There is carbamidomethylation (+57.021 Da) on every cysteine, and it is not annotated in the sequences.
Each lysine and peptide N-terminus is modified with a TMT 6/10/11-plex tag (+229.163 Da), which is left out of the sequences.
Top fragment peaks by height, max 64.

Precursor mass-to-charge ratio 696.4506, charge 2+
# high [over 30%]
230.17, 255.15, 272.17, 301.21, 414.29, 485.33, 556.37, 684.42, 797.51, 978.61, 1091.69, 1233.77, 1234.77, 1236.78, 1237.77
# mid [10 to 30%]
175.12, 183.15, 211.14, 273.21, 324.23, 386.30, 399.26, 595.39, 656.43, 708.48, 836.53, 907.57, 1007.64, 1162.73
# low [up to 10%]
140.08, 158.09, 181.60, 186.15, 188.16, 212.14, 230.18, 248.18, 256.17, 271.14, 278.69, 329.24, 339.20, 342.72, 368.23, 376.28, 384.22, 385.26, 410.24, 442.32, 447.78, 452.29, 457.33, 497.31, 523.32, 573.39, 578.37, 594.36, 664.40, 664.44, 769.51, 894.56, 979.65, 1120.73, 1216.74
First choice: ALAAQLPLIPR
How sure: secure, 99%
Explained intensity: 72% | Cleavages seen: 10 of 10 | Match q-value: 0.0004 | Taxon: Rattus norvegicus | Order taken from the database: none
Peaks accounted for:
- 158.09: y1-NH3
- 175.12: y1
- 183.15: internal LP-CO
- 211.14: internal LP
- 230.17: whole tag
- 255.15: y2-NH3
- 256.17: internal LAA
- 271.14: internal AAQ
- 272.17: y2
- 273.21: a1
- 301.21: b1
- 324.23: internal LPL
- 339.20: internal QLP
- 368.23: y3-NH3
- 384.22: internal LAAQ
- 385.26: y3
- 386.30: a2
- 410.24: internal AQLP
- 414.29: b2
- 452.29: internal QLPL
- 457.33: a3
- 485.33: b3
- 556.37: b4
- 578.37: y5-NH3
- 595.39: y5
- 656.43: a5
- 684.42: b5
- 708.48: y6
- 769.51: a6
- 797.51: b6
- 836.53: y7
- 894.56: b7
- 907.57: y8
- 978.61: y9
- 979.65: a8
- 1007.64: b8
- 1091.69: y10
- 1120.73: b9

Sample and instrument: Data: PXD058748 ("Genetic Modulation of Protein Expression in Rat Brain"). Species: Rattus norvegicus. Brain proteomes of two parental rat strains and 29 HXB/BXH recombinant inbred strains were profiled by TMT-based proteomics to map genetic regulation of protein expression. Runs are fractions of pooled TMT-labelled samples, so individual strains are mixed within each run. Experimental condition: material: whole brain. The digest was prepared with trypsin. Fragmentation: HCD; instrument: Orbitrap Fusion.